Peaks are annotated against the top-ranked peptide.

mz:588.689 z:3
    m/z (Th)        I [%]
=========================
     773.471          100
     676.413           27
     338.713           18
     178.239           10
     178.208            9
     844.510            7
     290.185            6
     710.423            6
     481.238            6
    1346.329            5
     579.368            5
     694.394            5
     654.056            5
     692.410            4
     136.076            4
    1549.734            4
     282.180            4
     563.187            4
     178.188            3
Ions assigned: 290.185 y5(2+), 338.713 y6(2+), 481.238 b5-NH3, 579.368 y5, 676.413 y6, 692.410 b7-H2O, 710.423 b7, 773.471 y7, 844.510 y8
Best hit: QLANAVLPLAPPPPLPR
How sure: 90%
Intensity explained: 77%; Cleavages seen: 5 of 16; Source protein: E3 ubiquitin-protein ligase (LOC113498820, A0A7E5W2M6); Position in protein: 1398-1414; Species: Trichoplusia ni; Measured neutral mass: 1763.045 Da; Stretches of unproven order: Q1-L7, P8-L9, P13-R17

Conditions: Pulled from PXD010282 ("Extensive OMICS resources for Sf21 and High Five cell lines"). Species listed for the study: Spodoptera frugiperda and Trichoplusia ni. The sample: strain: High Five; material: cells; extract: tryptic peptides, high pH reversed-phase prefractionated; method: MaxQuant Andromeda peak list, HCD FTMS. The digestion used trypsin. Processing: isotope clusters collapsed and converted to charge 1; other peaks left as measured.